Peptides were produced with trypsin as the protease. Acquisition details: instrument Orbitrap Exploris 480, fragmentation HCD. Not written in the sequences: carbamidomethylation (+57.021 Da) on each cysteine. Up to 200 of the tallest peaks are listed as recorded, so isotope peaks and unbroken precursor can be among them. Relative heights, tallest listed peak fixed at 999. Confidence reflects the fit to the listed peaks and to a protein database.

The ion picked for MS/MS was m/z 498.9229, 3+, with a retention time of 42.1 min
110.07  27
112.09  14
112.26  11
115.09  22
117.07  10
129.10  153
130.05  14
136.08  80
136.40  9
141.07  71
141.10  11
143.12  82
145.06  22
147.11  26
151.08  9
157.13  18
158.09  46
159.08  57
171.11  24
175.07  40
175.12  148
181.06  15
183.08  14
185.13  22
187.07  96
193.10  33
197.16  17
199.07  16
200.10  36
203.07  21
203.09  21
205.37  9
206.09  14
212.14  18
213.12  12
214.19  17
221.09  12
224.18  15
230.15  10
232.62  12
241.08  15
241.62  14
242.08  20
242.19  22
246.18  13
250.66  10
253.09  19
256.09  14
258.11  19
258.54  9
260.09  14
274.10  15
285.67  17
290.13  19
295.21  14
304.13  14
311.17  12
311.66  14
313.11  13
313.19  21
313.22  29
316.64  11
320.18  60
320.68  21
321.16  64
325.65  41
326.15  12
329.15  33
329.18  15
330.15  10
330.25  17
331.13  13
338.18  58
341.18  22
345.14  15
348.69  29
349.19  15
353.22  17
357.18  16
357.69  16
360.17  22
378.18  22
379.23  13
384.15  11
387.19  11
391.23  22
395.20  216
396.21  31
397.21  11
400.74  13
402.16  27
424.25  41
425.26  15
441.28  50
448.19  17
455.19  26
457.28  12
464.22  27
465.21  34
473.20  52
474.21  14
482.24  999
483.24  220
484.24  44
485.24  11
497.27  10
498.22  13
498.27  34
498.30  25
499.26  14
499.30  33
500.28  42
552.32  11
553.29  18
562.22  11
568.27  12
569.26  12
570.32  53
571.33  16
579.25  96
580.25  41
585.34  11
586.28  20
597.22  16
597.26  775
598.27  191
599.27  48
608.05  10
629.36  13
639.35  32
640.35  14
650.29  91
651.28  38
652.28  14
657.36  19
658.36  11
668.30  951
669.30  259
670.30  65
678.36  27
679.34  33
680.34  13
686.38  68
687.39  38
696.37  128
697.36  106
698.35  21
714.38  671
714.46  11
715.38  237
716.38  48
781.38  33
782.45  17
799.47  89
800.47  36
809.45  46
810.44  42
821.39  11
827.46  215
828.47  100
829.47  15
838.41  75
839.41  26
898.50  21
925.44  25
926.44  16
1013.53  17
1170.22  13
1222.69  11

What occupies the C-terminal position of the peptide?
Arginine, written R.

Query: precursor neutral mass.
Evaluating 3 × (m/z − 1.00728) gives 1493.747 Da.

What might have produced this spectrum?
KLAQESGIADSGYR
Est. probability: 99%

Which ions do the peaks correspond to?
482.24 = y4; 668.30 = y6; 597.26 = y5; 714.38 = b7; 669.30 = y6 isotope; 715.38 = b7 isotope; 483.24 = y4 isotope; 395.20 = y3; 827.46 = b8; 598.27 = y5 isotope; 175.12 = y1; 696.37 = b7-H2O; 697.36 = b7-NH3; 828.47 = b8 isotope; 187.07 = internal AD; 579.25 = y5-H2O; 650.29 = y6-H2O; 799.47 = a8; 143.12 = internal GI-CO; 136.08 = immonium Y; 838.41 = y8; 686.38 = a7; 670.30 = y6 2nd isotope; 321.16 = y2-NH3; 320.18 = b6-H2O++; 338.18 = y2; 159.08 = internal AD-CO; 570.32 = b5; 441.28 = b4; 599.27 = y5 2nd isotope; 716.38 = b7 2nd isotope; 809.45 = b8-H2O; 158.09 = y1-NH3; 484.24 = y4 2nd isotope; 325.65 = y6-H2O++; 424.25 = b4-NH3; 175.07 = internal DS-CO; 687.39 = a7 isotope; 200.10 = internal AQ; 800.47 = a8 isotope; 465.21 = y4-NH3; 781.38 = y7; 329.15 = internal AQE; 193.10 = internal GY-CO; 639.35 = b6-H2O; 396.21 = y3 isotope; 313.22 = b3; 348.69 = b7-H2O++; 402.16 = internal QESG; 464.22 = y4-H2O; 839.41 = y8 isotope; 925.44 = y9; 171.11 = internal GI; 145.06 = internal SG; 242.19 = b2; 378.18 = y3-NH3; 185.13 = internal LA; 698.35 = b7-NH3 isotope; 313.19 = internal LAQ; 898.50 = b9; 320.68 = b6-H2O++ isotope; 203.07 = internal DS; 242.08 = internal DSG-H2O; 657.36 = b6; 258.11 = internal QE; 290.13 = y5-H2O++; 553.29 = b5-NH3; 212.14 = b4-H2O++; 157.13 = internal LA-CO; 1013.53 = b10; 214.19 = a2; 285.67 = b5++; 926.44 = y9 isotope; 357.18 = internal GIAD; 571.33 = b5 isotope; 357.69 = b7++; 274.10 = internal ESG; 345.14 = internal QES; 425.26 = b4-NH3 isotope; 329.18 = b6++; 224.18 = b2-H2O; 829.47 = b8 2nd isotope; 349.19 = b7-H2O++ isotope; 640.35 = b6-H2O isotope; 112.09 = immonium R-NH3; 295.21 = b3-H2O; 260.09 = internal DSG; 241.62 = y4++; 256.09 = internal ESG-H2O; 331.13 = internal ADSG; 629.36 = a6; 326.15 = y6-H2O++ isotope; 232.62 = y4-H2O++; 221.09 = internal GY; 552.32 = b5-H2O; 485.24 = y4 3rd isotope; 397.21 = y3 2nd isotope; 387.19 = internal ESGI; 658.36 = b6 isotope; 117.07 = internal SG-CO; 330.15 = internal AQE isotope

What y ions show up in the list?
y1, y2, y3, y4, y5, y6, y7, y8 and y9.

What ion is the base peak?
m/z 482.24 corresponds to y4, i.e. the last 4 residues (SGYR), charge 1+.